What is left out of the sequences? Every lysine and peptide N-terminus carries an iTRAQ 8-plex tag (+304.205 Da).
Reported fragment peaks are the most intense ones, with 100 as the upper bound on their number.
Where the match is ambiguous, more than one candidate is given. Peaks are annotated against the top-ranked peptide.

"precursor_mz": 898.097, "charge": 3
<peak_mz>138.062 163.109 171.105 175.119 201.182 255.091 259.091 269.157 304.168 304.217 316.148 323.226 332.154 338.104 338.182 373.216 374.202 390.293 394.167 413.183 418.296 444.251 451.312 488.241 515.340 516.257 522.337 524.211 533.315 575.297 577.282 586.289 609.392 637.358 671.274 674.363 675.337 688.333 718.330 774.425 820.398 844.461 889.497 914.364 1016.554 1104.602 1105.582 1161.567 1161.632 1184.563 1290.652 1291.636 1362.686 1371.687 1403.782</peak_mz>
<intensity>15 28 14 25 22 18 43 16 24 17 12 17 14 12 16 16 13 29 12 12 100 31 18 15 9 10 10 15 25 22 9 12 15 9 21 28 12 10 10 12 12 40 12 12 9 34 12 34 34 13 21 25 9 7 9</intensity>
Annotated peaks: 175.119 is y1; 373.216 is y3; 444.251 is y4; 575.297 is y5; 674.363 is y6; 844.461 is y8; 1104.602 is y10; 1161.632 is y11; 1290.652 is y12; 418.296 is b1; 515.340 is b2; 413.183 is internal PPMS; 671.274 is internal PPMSEE
Match: LPPMSEENEAEGPYAVVMAPTR (99%)
Modifications: only the fixed ones | Elemental formula: C110[13C]7H186N29[15N]O38S2 | Share of listed intensity explained: 37% | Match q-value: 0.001 | Precursor neutral mass: 2691.269 Da | Order taken from the database: P3-A10, P13-Y14, A15-V16, P20-T21

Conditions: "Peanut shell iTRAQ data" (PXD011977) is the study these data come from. The sample comes from Arachis hypogaea. Recorded for this sample: run type: fraction series; material: shell; extract: high-pH reversed-phase peptide fraction; itraq channels: mixed treatment conditions. Peptides were produced with trypsin as the protease. Spectrometer: TripleTOF 5600.